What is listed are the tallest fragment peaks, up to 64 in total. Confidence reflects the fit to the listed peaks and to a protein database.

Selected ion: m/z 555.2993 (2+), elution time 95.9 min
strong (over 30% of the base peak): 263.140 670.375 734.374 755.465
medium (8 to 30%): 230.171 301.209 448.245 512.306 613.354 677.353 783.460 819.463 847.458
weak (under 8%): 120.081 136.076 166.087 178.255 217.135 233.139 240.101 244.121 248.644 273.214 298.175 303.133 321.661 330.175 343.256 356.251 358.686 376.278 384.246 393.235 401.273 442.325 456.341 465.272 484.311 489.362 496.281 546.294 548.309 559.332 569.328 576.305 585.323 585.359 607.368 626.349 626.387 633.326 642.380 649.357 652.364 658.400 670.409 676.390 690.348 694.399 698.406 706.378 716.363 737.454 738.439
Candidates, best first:
1) (+229.16)-AM(+15.99)QTGLPF [confident, 99%]
Calculated mass: 1108.5790 Da | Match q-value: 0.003 | Source protein: Riboflavin biosynthesis protein RibD (Dhaf_2808, B8FXB3) | Protein positions: 142-149 | Organism: Desulfitobacterium hafniense | Measured neutral mass: 1108.584 Da
Identified fragments:
120.081 → immonium F
166.087 → y1
230.171 → cleaved tag
263.140 → y2
273.214 → a1
301.209 → b1
384.246 → b2-CH4SO
448.245 → b2
512.306 → b3-CH4SO
546.294 → p-H2O^2+
548.309 → a3
576.305 → b3
613.354 → b4-CH4SO
649.357 → a4
670.375 → b5-CH4SO
677.353 → b4
706.378 → a5
716.363 → b5-H2O
734.374 → b5
783.460 → b6-CH4SO
819.463 → a6
847.458 → b6

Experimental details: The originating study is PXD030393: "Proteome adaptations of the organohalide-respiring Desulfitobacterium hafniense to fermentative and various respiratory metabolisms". Taxonomy: Desulfitobacterium hafniense DCB-2. Sample conditions: strain: DCB-2; material: cells; extract: OFF-Gel peptide fraction; fraction: 06. Digested with trypsin. Mass spectrometer: Orbitrap Fusion Lumos. Fragmentation method: HCD.